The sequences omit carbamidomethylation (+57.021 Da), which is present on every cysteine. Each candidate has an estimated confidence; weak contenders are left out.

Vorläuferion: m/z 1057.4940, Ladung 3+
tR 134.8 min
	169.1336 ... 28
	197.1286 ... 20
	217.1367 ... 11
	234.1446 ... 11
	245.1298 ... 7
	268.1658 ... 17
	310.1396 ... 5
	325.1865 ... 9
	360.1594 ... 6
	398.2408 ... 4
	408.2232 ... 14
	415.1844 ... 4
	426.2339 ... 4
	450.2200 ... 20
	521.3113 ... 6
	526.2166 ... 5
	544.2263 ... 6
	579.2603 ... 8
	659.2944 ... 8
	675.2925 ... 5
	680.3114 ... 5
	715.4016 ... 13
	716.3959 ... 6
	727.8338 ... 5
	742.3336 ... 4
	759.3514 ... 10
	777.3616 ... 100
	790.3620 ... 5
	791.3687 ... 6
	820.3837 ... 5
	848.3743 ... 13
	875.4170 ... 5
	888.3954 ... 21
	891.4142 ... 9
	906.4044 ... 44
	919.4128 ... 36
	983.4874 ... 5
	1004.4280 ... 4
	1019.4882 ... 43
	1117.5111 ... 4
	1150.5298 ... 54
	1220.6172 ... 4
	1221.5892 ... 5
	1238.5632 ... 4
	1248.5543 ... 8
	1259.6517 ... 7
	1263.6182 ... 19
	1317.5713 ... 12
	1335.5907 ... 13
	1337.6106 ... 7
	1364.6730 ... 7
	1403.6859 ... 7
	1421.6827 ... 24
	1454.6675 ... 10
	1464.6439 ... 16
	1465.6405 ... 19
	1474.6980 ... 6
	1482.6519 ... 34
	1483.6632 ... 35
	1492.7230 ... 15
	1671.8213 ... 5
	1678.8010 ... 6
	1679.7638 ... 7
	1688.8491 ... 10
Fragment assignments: 169.1336 int(PV-CO); 197.1286 int(PV); 217.1367 a2; 234.1446 y2; 245.1298 b2; 268.1658 int(PVA); 325.1865 int(PVAG); 360.1594 b3; 415.1844 int(PTES); 426.2339 int(PVAGT); 450.2200 y4; 544.2263 int(PTESE); 579.2603 y5; 659.2944 b12-H2O²⁺; 680.3114 y6; 759.3514 y7-H2O; 777.3616 y7; 790.3620 b14²⁺; 820.3837 a7; 848.3743 b7; 875.4170 b16²⁺; 888.3954 y8-H2O; 891.4142 a8; 906.4044 y8; 919.4128 b8; 1019.4882 y9; 1117.5111 b10; 1150.5298 y10; 1221.5892 y23-H2O²⁺; 1248.5543 b11; 1263.6182 y11; 1317.5713 b12-H2O; 1335.5907 b12; 1364.6730 y12; 1403.6859 y13-H2O; 1421.6827 y13; 1454.6675 y27-H2O²⁺; 1464.6439 b13-H2O; 1465.6405 b13-H2O 13C; 1474.6980 y14-H2O; 1482.6519 b13; 1483.6632 b13 13C; 1492.7230 y14; 1671.8213 y16-NH3; 1688.8491 y16
Best hit: LMDFGFHAPTMSFPVAGTLMIEPTESESK (confidence 90%)
Chemical formula: C142H216N32O44S3
Monoisotopic mass: 3169.4810 Da
Backbone bonds with an ion: 21 of 28
Protein match: Glycine dehydrogenase (decarboxylating) (gcvP, Q6MPZ6)
Position in protein: 834-862
Organism: Bdellovibrio bacteriovorus

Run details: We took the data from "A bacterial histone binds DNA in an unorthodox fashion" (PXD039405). Experimental condition: organism: Bdellovibrio bacteriovorus; material: cells; extract: whole cell extract; method: Q Exactive, HCD, 120 min gradient. The digest was prepared with trypsin. These are HCD spectra.